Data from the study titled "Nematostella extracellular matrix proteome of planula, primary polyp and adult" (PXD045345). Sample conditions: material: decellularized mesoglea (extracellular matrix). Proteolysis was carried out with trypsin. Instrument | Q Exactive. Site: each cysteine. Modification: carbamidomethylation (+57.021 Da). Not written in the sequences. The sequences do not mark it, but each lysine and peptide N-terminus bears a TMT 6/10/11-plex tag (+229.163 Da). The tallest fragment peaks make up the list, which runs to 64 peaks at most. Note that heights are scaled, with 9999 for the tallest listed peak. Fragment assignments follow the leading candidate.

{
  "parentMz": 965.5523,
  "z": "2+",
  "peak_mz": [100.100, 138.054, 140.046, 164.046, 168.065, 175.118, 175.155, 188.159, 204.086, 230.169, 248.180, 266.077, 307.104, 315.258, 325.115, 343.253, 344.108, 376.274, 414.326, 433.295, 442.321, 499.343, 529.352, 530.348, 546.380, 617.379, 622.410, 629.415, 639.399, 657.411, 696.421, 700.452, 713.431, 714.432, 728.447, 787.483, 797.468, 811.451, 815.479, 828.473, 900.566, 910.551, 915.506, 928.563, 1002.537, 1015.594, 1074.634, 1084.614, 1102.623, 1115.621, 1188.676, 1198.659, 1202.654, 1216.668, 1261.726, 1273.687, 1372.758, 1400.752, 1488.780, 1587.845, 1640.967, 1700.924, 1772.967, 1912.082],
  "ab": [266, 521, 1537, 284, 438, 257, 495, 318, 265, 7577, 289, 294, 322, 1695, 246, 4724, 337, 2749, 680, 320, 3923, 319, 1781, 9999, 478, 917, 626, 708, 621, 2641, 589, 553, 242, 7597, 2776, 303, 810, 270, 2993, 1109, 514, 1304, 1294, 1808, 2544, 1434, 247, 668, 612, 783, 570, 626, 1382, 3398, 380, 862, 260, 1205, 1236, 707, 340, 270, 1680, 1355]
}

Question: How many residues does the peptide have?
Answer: Residue count: 15.

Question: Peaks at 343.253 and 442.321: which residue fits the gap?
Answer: Spacing 99.068 -> valine (V), residue mass 99.068.

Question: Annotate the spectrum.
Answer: 376.274: y1; 433.295: y2; 530.348: y3; 617.379: y4; 714.432: y5; 828.473: y6; 915.506: y7; 1002.537: y8; 1115.621: y9; 1202.654: y10; 1273.687: y11; 1488.780: y13; 1587.845: y14; 343.253: b1; 442.321: b2; 529.352: b3; 657.411: b4; 728.447: b5; 815.479: b6; 928.563: b7; 1015.594: b8; 1102.623: b9; 1216.668: b10; 1400.752: b12; 696.421: y5-H2O; 811.451: y6-NH3; 639.399: b4-H2O; 797.468: b6-H2O; 910.551: b7-H2O; 1084.614: b9-H2O; 1198.659: b10-H2O; 315.258: a1; 414.326: a2; 629.415: a4; 700.452: a5; 787.483: a6; 900.566: a7; 1074.634: a9; 1188.676: a10; 1372.758: a12; 230.169: tag ion

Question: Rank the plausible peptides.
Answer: LVSQASISSNPSPGK
ID confidence: 99%

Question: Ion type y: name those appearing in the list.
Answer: y1, y2, y3, y4, y5, y6, y7, y8, y9, y10, y11, y13 and y14.